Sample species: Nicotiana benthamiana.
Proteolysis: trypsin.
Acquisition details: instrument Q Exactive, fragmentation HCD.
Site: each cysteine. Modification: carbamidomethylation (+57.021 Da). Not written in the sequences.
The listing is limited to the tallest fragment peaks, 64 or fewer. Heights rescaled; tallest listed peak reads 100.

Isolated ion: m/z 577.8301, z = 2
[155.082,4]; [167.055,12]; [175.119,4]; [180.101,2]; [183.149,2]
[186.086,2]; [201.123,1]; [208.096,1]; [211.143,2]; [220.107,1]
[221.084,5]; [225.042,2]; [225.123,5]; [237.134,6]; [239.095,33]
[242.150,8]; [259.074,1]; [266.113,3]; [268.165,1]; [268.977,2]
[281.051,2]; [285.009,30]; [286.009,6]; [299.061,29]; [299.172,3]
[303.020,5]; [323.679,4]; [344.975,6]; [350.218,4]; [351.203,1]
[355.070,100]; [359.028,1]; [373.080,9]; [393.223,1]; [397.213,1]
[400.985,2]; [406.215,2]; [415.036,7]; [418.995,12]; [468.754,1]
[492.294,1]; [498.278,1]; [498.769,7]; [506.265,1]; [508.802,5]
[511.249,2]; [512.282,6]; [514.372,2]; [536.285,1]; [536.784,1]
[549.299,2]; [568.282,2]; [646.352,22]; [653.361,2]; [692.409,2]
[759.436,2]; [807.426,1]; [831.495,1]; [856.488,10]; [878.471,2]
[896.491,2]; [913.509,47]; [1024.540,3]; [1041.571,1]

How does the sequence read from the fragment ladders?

Precursor m/z 577.8301 at 2+ works out to 1153.646 Da neutral mass.

y ions read from the C-terminal end; the starting point is water plus a proton (19.018):
y1 175.119: +156.101 = R
y? 549.299: +374.180 = a gap of unknown composition
y? 646.352: +97.053 = P
y? 759.436: +113.084 = L/I
y? 856.488: +97.052 = P
y? 913.509: +57.021 = G
y? 1041.571: +128.062 = Q
Subtract the last y ion from the whole peptide (MH+): 113.08 = L/I

b series, read from the N-terminus, starting from a proton (1.007):
b2 242.150: +241.143 = a gap (could be L/I + Q, in either order)
b3 299.172: +57.022 = G

These singly charged ions give only part of the sequence: LQGPLP<374.180>R. L = Leu or Ile.

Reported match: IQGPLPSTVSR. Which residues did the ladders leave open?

- STVS: calculated 374.180, observed 374.180
Its calculated mass is 1153.646 Da, and the precursor gives 1153.646.

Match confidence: 99%
Identified fragments:
* 175.119 = y1
* 225.123 = b2-17
* 242.150 = b2
* 268.165 = int. GPL
* 299.172 = b3
* 323.679 = y6(2+)
* 512.282 = y10-18(2+)
* 549.299 = y5
* 646.352 = y6
* 759.436 = y7
* 856.488 = y8
* 896.491 = y9-17
* 913.509 = y9
* 1024.540 = y10-17
* 1041.571 = y10